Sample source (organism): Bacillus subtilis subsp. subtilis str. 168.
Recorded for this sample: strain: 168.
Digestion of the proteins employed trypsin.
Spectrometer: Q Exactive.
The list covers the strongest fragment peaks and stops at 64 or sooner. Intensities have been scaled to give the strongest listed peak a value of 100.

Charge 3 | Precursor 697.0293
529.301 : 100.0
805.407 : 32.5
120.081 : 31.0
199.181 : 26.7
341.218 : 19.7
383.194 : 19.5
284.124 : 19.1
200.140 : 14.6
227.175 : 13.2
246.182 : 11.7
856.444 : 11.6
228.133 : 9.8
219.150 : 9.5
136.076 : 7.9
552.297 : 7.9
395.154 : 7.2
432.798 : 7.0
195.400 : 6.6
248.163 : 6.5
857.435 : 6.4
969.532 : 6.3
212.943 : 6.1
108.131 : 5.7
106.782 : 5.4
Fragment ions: 120.081 -> immonium F, 199.181 -> a2, 200.140 -> int LN-CO, 227.175 -> b2, 228.133 -> int LN, 246.182 -> y2, 284.124 -> int EPG, 341.218 -> b3, 383.194 -> int PGEV, 529.301 -> y5, 552.297 -> b5-NH3, 805.407 -> y7, 856.444 -> b8, 969.532 -> b9
Candidate peptides:
#1 LLNIDADTLTDVFEPGEVK (prob. 0.90)
Modifications: none; Mass error: +1.6 ppm; Cleavages seen: 7 of 18; Source protein: tRNA (guanine-N(7)-)-methyltransferase (trmB, O34522); Precursor neutral mass: 2088.066 Da; Residues the ladder does not order: I4-T8, T10-V12, F13-E14, P15-E17, V18-K19